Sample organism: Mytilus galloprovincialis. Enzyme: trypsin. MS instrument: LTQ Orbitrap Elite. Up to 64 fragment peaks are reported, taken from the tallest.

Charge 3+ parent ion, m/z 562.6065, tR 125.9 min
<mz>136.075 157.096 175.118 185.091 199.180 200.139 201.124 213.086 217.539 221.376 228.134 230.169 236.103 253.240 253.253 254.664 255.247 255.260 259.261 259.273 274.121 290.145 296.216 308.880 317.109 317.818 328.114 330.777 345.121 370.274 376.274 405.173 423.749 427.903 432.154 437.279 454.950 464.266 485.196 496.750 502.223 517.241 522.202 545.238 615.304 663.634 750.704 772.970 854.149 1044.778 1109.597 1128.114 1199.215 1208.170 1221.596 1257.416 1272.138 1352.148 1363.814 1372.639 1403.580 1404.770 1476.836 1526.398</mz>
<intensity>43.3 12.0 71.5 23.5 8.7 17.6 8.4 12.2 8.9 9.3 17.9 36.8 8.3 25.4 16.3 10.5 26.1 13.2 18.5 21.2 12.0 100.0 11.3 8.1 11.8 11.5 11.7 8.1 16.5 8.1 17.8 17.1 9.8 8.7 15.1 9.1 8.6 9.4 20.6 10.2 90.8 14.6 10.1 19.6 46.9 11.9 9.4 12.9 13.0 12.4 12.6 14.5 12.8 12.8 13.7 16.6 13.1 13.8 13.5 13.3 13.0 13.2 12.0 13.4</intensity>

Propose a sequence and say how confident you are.
SPSC[Carbamidomethyl]LLADNILPDDR (99%)

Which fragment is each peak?
157.096	a2
175.118	y1
185.091	b2
290.145	y2
328.114	PDD internal
345.121	PSC[Carbamidomethyl] internal
405.173	y3
432.154	b4
485.196	y4-NH3
502.223	y4
517.241	a5
545.238	b5
615.304	y5

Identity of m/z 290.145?
It is y2 at m/z 290.145: the last 2 residues (DR), charge 1+.

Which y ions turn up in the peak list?
y1, y2, y3, y4 and y5.